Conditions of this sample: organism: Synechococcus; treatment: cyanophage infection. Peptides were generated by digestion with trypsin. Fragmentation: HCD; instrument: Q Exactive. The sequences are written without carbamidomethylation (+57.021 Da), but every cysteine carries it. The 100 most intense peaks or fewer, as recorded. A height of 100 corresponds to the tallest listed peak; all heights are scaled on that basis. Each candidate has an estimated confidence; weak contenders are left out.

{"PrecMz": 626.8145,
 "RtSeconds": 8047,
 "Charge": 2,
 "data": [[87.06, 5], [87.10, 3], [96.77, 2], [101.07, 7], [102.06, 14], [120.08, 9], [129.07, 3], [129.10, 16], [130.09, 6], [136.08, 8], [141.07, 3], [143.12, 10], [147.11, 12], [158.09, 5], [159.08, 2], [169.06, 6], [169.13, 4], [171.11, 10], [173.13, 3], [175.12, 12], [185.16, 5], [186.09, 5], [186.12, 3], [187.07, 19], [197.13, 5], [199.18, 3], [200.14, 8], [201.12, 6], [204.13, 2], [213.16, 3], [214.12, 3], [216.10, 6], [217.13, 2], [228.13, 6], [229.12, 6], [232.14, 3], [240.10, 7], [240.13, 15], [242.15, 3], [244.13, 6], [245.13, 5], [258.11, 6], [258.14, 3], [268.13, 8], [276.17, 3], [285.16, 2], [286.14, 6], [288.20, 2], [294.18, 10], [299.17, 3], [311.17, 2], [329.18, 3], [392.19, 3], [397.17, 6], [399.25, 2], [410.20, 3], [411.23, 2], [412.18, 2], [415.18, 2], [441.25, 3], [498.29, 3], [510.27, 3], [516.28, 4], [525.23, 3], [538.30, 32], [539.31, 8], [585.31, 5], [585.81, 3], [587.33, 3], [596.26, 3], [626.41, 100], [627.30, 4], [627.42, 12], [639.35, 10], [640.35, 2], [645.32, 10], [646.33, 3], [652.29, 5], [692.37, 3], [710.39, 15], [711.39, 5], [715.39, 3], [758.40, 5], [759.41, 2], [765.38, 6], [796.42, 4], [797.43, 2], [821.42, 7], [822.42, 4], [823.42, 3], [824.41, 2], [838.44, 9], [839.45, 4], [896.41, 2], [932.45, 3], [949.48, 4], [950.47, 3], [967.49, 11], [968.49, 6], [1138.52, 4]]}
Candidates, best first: {"EGVEQATPFFK": 0.99}
Modified residues: none | Theoretical neutral mass: 1251.6136 Da | Bond coverage: 9 of 10 | Order taken from the database: E1-G2
Peak annotations:
y4	538.30
b2	187.07
y1-H2O	129.10
y6	710.39
a1	102.06
y1	147.11
y8	967.49
y2	294.18
y5	639.35
y7	838.44
imm. F	120.08
b3-H2O	268.13
y4 13C	539.31
imm. Q	101.07
y7-NH3	821.42
b4-H2O	397.17
b3	286.14
y8 13C	968.49
y1-NH3	130.09
b2-H2O	169.06
y6 13C	711.39
y7 13C	839.45
y7-NH3 13C	822.42
y8-H2O	949.48
b6-H2O	596.26
y3	441.25
y2-H2O	276.17
b5-H2O	525.23
PFF internal	392.19
a3	258.14
y8-NH3	950.47
y7-NH3 13C2	823.42
y6-H2O	692.37
y5-H2O++	311.17
a2	159.08
y5 13C	640.35
b4	415.18